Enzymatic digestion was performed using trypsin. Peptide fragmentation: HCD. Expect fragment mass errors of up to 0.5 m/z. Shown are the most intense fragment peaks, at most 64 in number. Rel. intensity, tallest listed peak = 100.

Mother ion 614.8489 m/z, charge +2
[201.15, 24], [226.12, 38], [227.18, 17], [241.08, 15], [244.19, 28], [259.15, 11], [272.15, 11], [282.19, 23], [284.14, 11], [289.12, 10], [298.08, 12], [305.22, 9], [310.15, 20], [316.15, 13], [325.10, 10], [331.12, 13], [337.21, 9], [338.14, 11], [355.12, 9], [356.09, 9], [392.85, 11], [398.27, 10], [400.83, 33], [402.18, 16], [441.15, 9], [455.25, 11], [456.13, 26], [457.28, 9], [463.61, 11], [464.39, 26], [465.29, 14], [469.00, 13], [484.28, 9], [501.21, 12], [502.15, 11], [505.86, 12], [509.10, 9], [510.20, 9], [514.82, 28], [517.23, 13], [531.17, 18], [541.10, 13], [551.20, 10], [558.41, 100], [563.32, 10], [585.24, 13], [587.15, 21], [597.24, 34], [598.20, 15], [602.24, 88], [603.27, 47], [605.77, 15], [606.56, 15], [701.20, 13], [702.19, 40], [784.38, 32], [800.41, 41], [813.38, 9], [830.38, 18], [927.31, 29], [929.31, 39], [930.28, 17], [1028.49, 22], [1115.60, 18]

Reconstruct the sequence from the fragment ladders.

The precursor ion (m/z 614.8489, charge 2+) has a neutral mass of 1227.683 Da.

y series, C-terminal end first, starting from the mass of water plus a proton (19.018):
y2 289.12: +270.10 = a gap that fits N + R (order open)
y3 402.18: +113.06 = L/I
y4 531.17: +128.99 = E
y5 602.24: +71.07 = A
y ion 800.41: +198.17 = a gap that fits P + T, or V + V (order open)
y ion 929.31: +128.90 = E
y ion 1028.49: +99.18 = V
y ion 1115.60: +87.11 = S
Last y ion to MH+: 113.09 = L/I

Together the steps give LSVE<198.17>AEL<270.10>, with each open stretch written as its mass. Mass does not tell L from I, so L stands for either.

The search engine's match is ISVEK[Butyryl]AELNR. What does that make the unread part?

Gap 198.17 -> K[Butyryl] (198.137)
Gap 270.10 -> NR (270.144)
Calculated mass 1227.682 Da; observed 1227.683 Da.

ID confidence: probable
Fragment ions: y2 = 289.12, y3 = 402.18, y4 = 531.17, y5 = 602.24, y6 = 800.41, y6 2+ = 400.83, y7 = 929.31, y8 = 1028.49, y8 2+ = 514.82, y9 = 1115.60, y9 2+ = 558.41, b2 = 201.15, y5-NH3 = 585.24, b3-H2O = 282.19, a3 = 272.15, p-H2O 2+ = 605.77, y7 isotope = 930.28